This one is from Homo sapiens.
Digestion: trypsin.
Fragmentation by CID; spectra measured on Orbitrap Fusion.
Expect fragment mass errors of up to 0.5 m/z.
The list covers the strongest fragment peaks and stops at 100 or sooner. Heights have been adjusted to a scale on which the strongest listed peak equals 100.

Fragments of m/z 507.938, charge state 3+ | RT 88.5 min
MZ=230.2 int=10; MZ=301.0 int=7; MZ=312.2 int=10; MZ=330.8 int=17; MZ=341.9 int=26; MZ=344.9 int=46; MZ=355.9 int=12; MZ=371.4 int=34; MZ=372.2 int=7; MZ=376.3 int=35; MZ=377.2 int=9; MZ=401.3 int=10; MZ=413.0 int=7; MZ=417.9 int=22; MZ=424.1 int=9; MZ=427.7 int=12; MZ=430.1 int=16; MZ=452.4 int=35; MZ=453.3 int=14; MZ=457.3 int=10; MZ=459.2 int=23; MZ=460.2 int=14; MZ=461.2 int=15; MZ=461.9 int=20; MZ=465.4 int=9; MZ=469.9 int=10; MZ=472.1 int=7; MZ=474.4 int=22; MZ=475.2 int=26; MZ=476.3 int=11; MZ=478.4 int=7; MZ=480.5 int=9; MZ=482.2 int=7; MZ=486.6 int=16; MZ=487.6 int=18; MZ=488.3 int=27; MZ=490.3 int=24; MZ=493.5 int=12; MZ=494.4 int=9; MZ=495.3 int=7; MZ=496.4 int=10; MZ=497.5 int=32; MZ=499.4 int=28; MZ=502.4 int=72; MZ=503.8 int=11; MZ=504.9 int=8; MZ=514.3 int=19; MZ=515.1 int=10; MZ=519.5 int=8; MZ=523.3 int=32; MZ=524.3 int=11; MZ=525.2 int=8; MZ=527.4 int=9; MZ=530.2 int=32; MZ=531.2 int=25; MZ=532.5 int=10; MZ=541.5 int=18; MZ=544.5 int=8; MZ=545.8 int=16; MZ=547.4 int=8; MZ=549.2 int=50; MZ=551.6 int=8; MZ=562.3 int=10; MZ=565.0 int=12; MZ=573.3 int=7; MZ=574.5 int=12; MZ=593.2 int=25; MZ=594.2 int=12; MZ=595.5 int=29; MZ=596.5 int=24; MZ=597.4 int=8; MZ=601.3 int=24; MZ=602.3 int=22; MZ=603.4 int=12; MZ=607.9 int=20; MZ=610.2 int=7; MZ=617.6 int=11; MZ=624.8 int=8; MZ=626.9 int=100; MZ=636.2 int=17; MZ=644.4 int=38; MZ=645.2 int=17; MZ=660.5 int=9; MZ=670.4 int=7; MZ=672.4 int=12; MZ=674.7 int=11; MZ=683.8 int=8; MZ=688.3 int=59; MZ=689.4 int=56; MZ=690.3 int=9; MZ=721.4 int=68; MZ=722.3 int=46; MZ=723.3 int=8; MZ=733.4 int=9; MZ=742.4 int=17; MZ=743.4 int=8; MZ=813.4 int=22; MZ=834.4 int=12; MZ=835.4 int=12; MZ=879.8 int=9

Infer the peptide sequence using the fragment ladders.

With a charge of 3+, the precursor at m/z 507.938 amounts to 1520.792 Da as a neutral molecule.

y ions in order from the C-terminus, measured from water plus a proton (19.018):
y2 312.2: +293.2 = a gap (could be H + R, in either order)
y3 459.2: +147.0 = F
y4 530.2: +71.0 = A
y5 601.3: +71.1 = A
y6 688.3: +87.0 = S
From the final y ion to the full peptide (MH+): 833.5 = an unassigned stretch

With a proton (1.007) as the starting point, the b ladder from the N-terminus reads:
b2 478.4: +477.4 = a gap (could be F + T, or M(+15.99) + T, after taking off the terminal +229.16, in either order)
b3 593.2: +114.8 = D
b4 721.4: +128.2 = Q
b5 834.4: +113.0 = L/I

That gives [gap 477.4]DQLSAAF[gap 293.2]; these steps do not settle the rest. Leu and Ile weigh the same, so both are written L.

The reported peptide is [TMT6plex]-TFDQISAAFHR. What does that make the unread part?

Gap 477.4 -> [TMT6plex]-TF (477.279)
Gap 293.2 -> HR (293.160)
The peptide's calculated mass is 1520.794 Da.

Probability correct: 0.99
Explained peaks: 312.2 [y2], 459.2 [y3], 530.2 [y4], 601.3 [y5], 301.0 [y5^2+], 688.3 [y6], 344.9 [y6^2+], 401.3 [y7^2+], 465.4 [y8^2+], 478.4 [b2], 593.2 [b3], 721.4 [b4], 834.4 [b5], 417.9 [b5^2+], 670.4 [y6-18], 452.4 [b6-18^2+], 594.2 [b3 isotope]